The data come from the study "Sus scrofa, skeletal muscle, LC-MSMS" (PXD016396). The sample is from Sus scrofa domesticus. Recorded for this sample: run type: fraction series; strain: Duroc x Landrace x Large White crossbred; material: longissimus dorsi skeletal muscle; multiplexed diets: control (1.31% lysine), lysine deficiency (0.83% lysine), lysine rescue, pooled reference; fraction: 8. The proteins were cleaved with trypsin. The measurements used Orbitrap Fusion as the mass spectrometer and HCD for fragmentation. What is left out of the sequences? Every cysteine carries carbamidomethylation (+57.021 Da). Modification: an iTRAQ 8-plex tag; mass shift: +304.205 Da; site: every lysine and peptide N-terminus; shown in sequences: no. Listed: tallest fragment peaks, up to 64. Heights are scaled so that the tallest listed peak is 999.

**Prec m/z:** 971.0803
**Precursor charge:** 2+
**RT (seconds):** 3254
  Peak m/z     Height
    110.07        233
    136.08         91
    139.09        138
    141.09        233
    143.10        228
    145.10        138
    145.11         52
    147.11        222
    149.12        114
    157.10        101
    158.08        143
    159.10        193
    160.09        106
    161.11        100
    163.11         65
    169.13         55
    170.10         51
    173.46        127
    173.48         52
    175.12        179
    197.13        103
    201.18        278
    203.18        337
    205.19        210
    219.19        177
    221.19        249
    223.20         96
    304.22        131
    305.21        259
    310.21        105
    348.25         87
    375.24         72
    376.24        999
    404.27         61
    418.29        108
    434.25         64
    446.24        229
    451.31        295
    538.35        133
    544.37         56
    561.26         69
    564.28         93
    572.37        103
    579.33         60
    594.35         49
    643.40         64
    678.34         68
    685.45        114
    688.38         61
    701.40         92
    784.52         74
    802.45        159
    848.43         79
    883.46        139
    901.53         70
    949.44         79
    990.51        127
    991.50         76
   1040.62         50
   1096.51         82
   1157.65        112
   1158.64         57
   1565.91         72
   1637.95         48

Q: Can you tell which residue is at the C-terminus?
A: Lysine, symbol K.

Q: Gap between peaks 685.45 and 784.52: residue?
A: The two peaks differ by 99.07; this matches valine (V), residue mass 99.07.

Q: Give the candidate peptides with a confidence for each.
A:
1. APVLVNAAVTYSK [confident]

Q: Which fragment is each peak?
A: y1 +K (451.31), y2 +S (538.35), y3 +Y (701.40), y4 +T (802.45), y5 +V (901.53), y8 +NAA (1157.65), y8 2+ (579.33), y12 (1565.91), b1 +A (376.24), b3 +PV (572.37), b4 +L (685.45), b5 +V (784.52), b8 +NAA (1040.62), a1 (348.25), a3 (544.37), int PVL (310.21), int PVLVNA (594.35), immonium Y (136.08)